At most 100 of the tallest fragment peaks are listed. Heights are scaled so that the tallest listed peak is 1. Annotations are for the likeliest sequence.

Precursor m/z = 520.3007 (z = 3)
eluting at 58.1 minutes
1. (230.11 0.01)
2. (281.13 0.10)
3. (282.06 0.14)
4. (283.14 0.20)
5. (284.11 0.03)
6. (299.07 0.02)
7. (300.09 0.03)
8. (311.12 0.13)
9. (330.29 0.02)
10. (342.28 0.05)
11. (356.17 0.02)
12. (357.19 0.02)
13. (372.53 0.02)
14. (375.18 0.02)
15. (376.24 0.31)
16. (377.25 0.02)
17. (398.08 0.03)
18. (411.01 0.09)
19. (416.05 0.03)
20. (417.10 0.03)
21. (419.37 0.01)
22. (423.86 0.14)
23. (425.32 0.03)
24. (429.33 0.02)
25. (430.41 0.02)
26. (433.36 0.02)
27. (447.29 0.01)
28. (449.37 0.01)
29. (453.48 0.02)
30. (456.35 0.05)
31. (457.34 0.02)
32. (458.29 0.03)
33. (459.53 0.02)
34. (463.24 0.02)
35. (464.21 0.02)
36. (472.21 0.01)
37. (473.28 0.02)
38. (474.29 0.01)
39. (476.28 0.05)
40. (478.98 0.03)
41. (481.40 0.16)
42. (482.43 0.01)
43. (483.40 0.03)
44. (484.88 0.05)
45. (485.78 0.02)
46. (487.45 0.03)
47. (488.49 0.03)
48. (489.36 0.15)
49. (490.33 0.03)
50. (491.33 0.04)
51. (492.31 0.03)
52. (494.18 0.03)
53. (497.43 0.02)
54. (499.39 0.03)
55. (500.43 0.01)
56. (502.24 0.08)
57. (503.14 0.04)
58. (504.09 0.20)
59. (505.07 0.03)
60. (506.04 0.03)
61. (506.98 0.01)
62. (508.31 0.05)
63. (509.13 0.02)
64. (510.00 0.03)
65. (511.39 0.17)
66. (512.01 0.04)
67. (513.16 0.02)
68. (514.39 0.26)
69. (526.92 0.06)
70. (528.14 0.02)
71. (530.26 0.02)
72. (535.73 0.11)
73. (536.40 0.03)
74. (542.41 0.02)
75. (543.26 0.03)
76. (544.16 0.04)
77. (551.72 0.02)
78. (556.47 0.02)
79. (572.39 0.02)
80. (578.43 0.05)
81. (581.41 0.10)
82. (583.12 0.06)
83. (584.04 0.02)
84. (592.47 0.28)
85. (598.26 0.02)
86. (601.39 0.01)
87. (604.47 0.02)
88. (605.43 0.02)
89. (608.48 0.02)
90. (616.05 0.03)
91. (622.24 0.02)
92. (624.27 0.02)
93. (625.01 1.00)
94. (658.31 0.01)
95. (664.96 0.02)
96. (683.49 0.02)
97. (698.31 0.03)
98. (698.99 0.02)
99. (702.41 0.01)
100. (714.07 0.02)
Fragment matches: 376.24 [y1 +K[+229.1629]]; 489.36 [y2 +I]; 423.86 [y3^2 +K[+229.1629]]; 481.40 [y4^2 +D]; 581.41 [y6^2 +EA]; 625.01 [y7^2 +S]; 311.12 [b2 +YF]; 398.08 [b3 +S]; 598.26 [b5 +EA]; 535.73 [b7^2 +DK[+229.1629]]; 592.47 [b8^2 +I]; 283.14 [a2]; 514.39 [precursor-H2O^3]; 377.25 [y1 isotope]; 490.33 [y2 isotope]
ID: YFSEADK[+229.1629]IK[+229.1629]
Estimated confidence: 99%
Competing matches: none
Elemental formula: C67[13C]8H117N13[15N]2O20
Theoretical neutral mass: 1557.8808 Da
Precursor mass error: -0.4 ppm
Explained intensity: 52%
Bonds covered: 6 of 8
Protein: Inosine-5'-monophosphate dehydrogenase 2 (IMPDH2, P12268)
Position in protein: 430-438
Species: Homo sapiens
Neutral mass: 1557.880 Da
Order not shown by the fragments: Y1-F2, E4-A5

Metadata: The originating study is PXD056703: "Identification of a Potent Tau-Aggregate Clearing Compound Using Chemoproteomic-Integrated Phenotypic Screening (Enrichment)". Species of origin: Homo sapiens. Experimental condition: strain: SH-SY5Y; material: cell lysate; extract: streptavidin enrichment of probe-labelled proteins. The peptides result from digestion with trypsin. The instrument was Orbitrap Fusion Lumos, and the fragmentation method was CID. Low-resolution MS/MS; allow 0.5 m/z on fragment masses.